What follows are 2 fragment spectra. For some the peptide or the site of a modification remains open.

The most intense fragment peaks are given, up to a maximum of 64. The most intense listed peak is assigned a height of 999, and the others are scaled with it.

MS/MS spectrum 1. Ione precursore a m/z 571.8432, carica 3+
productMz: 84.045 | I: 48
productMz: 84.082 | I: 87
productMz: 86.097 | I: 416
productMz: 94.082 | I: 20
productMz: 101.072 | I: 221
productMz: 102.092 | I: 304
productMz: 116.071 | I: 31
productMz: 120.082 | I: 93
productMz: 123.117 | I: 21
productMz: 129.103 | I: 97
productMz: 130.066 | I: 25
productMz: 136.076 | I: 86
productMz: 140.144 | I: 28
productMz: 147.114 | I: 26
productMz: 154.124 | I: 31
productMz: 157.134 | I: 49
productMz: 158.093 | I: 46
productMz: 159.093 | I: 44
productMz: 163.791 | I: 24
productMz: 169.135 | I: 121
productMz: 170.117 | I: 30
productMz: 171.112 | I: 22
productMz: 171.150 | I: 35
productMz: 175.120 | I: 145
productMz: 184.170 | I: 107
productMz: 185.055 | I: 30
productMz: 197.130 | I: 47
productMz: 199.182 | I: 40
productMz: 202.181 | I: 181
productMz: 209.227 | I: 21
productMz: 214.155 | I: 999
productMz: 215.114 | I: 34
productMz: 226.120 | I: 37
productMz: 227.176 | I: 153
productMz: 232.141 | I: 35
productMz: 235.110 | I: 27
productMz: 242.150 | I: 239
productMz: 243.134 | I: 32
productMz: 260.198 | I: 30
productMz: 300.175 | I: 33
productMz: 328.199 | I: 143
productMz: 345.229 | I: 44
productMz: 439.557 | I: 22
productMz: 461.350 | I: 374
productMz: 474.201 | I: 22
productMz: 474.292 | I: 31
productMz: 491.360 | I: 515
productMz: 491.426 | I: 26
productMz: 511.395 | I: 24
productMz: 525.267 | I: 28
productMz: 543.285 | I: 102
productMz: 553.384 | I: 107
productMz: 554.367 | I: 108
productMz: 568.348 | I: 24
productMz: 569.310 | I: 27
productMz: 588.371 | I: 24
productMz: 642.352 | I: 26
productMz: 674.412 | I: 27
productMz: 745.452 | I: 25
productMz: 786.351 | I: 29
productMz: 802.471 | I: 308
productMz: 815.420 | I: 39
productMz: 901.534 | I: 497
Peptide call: no confident match

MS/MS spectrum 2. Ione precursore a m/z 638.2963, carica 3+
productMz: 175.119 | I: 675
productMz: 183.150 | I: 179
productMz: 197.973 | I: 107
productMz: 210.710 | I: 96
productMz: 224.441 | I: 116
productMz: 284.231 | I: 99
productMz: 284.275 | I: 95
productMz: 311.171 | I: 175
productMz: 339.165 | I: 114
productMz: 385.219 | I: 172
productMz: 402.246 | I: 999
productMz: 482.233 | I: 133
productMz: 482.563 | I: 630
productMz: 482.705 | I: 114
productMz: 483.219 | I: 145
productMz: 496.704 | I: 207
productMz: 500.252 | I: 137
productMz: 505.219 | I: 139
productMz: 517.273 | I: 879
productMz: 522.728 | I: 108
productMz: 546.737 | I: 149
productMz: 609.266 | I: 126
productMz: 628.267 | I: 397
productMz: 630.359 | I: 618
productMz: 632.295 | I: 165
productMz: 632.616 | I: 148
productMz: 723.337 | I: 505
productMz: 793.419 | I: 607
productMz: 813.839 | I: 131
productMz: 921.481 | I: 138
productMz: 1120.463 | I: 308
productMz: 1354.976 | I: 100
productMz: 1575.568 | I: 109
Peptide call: no reliable match

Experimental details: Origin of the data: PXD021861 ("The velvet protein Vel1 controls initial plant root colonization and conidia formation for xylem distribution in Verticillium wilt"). Organism of origin: Verticillium dahliae JR2. Mycelium grown 72 h in potato dextrose medium; lysate GFP-Trap pull-down, glycine elution, chloroform-methanol precipitation, RapiGest, trypsin digestion, StageTip cleanup; nanoLC on PepMap C18 50 cm column, Q Exactive HF, HCD, label-free quantification. Proteins were proteolysed with trypsin. MS used: Q Exactive HF. Note that fragments of known charge are reported as if singly charged.